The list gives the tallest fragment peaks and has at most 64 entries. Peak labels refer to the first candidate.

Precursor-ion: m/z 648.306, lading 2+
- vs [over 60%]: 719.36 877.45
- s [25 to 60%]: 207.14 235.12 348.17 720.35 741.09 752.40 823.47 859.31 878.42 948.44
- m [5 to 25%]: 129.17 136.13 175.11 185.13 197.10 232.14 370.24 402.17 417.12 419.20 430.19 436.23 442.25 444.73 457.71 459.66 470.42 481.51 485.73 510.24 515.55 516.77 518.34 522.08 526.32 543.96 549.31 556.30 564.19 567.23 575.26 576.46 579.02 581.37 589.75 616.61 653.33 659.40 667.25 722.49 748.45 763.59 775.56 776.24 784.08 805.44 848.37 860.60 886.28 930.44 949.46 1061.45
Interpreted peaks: 719.36 is y6, 877.45 is y8, 235.12 is b2, 207.14 is a2, 878.42 is y8 isotope, 348.17 is b3, 948.44 is y9, 720.35 is y6 isotope, 549.31 is a6, 419.20 is b4 or y3-NH3, 949.46 is y9 isotope, 436.23 is y3, 1061.45 is y10, 930.44 is y9-H2O, 175.11 is y1
What it could be:
* YAIAGTPADC[+57.0215]TR [confident]
Modified residues: carbamidomethylation on C10; Formula: C54H86N16O19S; Explained intensity: 36%; Backbone bonds with an ion: 6 of 11; Protein: 5'-nucleotidase (Tery_2384, Q112H0); Residues the ladder does not order: Y1-A2, G5-T6, P7-D9, C10-T11

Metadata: The sample derives from Trichodesmium erythraeum IMS101. Proteins extracted, embedded in polyacrylamide tube gel, reduced, alkylated, trypsin digested, peptides extracted; label-free LC-MS/MS on Orbitrap Fusion. Sample details: strain: IMS101. The protease used was trypsin. MS used: Orbitrap Fusion. Expect fragment mass errors of up to 0.5 m/z.